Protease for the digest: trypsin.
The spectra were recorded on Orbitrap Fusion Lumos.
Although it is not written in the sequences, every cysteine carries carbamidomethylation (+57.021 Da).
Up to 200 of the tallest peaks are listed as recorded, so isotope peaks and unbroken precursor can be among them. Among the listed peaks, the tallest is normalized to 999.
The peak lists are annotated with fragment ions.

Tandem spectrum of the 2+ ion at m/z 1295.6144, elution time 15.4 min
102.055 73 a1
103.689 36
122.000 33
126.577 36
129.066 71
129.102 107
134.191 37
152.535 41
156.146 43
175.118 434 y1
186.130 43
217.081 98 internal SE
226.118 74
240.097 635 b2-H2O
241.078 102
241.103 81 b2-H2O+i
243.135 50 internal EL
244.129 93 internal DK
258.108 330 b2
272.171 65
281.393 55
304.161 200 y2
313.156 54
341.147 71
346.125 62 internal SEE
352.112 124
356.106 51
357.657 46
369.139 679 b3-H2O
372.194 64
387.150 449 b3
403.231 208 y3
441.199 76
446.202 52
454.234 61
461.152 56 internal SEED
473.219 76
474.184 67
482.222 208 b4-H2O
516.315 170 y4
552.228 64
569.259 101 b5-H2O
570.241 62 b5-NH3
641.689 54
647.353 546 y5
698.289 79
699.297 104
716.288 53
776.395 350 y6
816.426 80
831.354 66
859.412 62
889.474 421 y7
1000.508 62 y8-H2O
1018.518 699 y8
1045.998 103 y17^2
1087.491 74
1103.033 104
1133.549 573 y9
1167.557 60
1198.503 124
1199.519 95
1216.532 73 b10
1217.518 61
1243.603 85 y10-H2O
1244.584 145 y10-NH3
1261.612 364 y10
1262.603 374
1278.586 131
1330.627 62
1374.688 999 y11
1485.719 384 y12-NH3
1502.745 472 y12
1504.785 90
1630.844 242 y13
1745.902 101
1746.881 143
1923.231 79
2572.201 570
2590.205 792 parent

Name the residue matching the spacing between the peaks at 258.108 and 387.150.
A gap of 129.042 fits glutamate (E), residue mass 129.043.

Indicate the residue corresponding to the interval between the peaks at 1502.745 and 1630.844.
The separation is 128.099, consistent with lysine (K) at residue mass 128.095.

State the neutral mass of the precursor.
Subtract 1.00728 from the m/z and multiply the result by 2: 2589.214 Da.

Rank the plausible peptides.
EQELSEEDKQLQDELEMLVER
Reliability: firm

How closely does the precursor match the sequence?
Theoretical m/z = 1295.6131, thus error = +1.0 ppm.

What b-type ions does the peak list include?
b2, b3 and b10.

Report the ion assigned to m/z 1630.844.
The peak at m/z 1630.844 belongs to y13, i.e. the last 13 residues (KQLQDELEMLVER), charge 1+.

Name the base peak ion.
The signal at m/z 1374.688 is annotated y11: the last 11 residues (LQDELEMLVER), charge 1+.